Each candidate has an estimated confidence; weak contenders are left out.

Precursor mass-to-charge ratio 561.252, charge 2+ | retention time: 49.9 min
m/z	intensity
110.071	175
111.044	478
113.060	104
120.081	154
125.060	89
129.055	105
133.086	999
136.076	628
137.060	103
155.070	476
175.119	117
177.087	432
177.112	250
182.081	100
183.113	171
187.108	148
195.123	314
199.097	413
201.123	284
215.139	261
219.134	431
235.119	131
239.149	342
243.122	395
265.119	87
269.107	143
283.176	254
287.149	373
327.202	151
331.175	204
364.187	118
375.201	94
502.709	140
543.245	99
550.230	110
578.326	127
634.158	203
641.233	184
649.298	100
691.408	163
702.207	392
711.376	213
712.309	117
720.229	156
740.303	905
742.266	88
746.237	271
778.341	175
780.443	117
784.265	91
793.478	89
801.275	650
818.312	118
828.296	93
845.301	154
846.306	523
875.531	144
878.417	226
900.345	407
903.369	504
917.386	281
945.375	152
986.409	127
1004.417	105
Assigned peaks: 740.303 is b6, 136.076 is imm. Y, 903.369 is b7, 219.134 is y2, 201.123 is y2-H2O, 641.233 is b5, 110.071 is imm. H, 269.107 is b2, 502.709 is b8²⁺, 986.409 is b8-H2O, 364.187 is y3-H2O, 712.309 is a6, 1004.417 is b8
Proposed sequence: MHEENVYTV (high, 99%)
Modified residues: none; Formula: C48H72N12O17S; Monoisotopic mass: 1120.4859 Da; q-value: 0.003; Species: Homo sapiens; Observed mass: 1120.489 Da

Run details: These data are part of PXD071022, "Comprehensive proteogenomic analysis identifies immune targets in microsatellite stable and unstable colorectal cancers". The sample material stems from Homo sapiens. Recorded for this sample: material: primary tumor tissue (colon); clinical group: colorectal adenocarcinoma; extract: HLA class I peptides (W6/32 immunoprecipitation). The peptides were measured without protease digestion. MS instrument: Orbitrap Ascend.